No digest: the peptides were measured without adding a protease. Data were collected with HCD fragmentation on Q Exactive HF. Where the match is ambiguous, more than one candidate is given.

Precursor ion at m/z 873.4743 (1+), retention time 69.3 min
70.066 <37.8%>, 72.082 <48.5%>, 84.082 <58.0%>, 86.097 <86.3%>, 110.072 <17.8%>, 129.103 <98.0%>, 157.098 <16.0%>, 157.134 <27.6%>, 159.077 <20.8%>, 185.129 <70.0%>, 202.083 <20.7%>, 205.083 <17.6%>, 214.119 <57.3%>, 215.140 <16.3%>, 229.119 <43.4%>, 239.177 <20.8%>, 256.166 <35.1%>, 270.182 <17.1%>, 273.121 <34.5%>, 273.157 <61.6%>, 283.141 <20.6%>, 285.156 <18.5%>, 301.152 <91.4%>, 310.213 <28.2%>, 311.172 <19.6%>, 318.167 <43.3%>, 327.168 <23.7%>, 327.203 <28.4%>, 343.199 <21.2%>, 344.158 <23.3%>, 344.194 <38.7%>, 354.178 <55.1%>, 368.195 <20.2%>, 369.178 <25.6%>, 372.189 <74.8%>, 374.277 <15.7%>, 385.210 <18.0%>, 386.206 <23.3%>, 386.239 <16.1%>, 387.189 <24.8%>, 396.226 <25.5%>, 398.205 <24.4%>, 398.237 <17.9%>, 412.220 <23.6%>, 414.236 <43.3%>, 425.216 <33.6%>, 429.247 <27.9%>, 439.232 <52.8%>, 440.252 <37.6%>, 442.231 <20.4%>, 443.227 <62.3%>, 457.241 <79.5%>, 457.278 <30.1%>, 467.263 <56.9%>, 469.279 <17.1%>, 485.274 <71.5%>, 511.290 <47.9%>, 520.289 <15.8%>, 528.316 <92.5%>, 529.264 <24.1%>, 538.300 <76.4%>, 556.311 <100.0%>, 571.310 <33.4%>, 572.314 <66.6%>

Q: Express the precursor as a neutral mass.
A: 872.467 Da [(m/z − 1.00728) × 1].

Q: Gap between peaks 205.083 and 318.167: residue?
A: Here the gap is 113.084, a match for leucine or isoleucine (L/I) with its residue mass of 113.084.

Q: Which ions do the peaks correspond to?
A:
V immonium 72.08
L/I immonium 86.10
a2 157.13
b2 185.13
internal SGG 202.08
y2 205.08
internal GGV 214.12
b3 256.17
internal GVL 270.18
internal ASGG 273.12
internal SGGV 301.15
y3 318.17
internal GGVL 327.20
b4 343.20
internal GVLD 385.21
a6 429.25
b6-18 439.23
b6 457.24
a7 528.32
b7-18 538.30
b7 556.31

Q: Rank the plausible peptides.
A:
#1 ALASGGVLDA	strong

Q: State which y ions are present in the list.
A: y2 and y3.

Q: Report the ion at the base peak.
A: That peak, m/z 556.311, is b7: the first 7 residues (ALASGGV), charge 1+.

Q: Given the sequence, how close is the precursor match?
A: Error in ppm: +7.6 (calculated m/z 873.4676).